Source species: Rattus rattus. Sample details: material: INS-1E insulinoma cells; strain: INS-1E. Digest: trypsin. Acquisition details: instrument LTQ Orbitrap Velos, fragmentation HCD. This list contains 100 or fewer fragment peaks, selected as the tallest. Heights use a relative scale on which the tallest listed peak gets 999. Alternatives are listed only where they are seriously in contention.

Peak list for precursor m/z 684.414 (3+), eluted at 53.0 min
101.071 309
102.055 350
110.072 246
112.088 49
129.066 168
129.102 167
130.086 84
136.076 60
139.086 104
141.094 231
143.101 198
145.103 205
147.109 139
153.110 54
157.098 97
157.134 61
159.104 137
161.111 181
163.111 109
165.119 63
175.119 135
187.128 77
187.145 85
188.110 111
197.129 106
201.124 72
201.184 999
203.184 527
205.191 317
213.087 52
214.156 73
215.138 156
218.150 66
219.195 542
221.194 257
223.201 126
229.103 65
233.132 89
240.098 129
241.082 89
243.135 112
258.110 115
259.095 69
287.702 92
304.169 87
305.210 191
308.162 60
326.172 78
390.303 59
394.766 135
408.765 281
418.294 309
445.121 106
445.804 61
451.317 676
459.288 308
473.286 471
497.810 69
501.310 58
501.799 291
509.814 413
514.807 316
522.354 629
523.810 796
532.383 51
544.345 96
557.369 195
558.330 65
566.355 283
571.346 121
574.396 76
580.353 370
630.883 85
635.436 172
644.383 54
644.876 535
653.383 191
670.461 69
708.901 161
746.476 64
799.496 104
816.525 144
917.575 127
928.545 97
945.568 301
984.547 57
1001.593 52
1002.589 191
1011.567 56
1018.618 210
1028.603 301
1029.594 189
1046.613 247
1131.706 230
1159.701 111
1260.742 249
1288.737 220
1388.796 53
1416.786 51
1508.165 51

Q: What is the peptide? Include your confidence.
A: (itraq8)-IRLEETLEQLAK(itraq8) [confident]

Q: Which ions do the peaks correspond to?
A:
101.07  imm(Q)
102.06  imm(E)
112.09  imm(R-NH3)
287.70  b2²⁺
305.21  intact tag
390.30  a1
408.77  b4²⁺
418.29  b1
451.32  y1
473.29  b5²⁺
514.81  b6-H2O²⁺
522.35  y2
523.81  b6²⁺
557.37  b2-NH3
571.35  b7-H2O²⁺
574.40  b2
580.35  b7²⁺
635.44  y3
644.88  b8²⁺
708.90  b9²⁺
746.48  y4-NH3
799.50  b4-NH3
816.53  b4
917.58  a5
928.55  b5-NH3
945.57  b5
1018.62  a6
1028.60  b6-H2O
1029.59  b6-NH3
1046.61  b6
1131.71  a7
1159.70  b7
1260.74  a8
1288.74  b8
1388.80  a9
1416.79  b9

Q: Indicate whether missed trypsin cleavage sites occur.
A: 1, located after R2.

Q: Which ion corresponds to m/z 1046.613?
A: The peak at m/z 1046.613 is the ion b6, which here means the first 6 residues (IRLEET), charge 1+.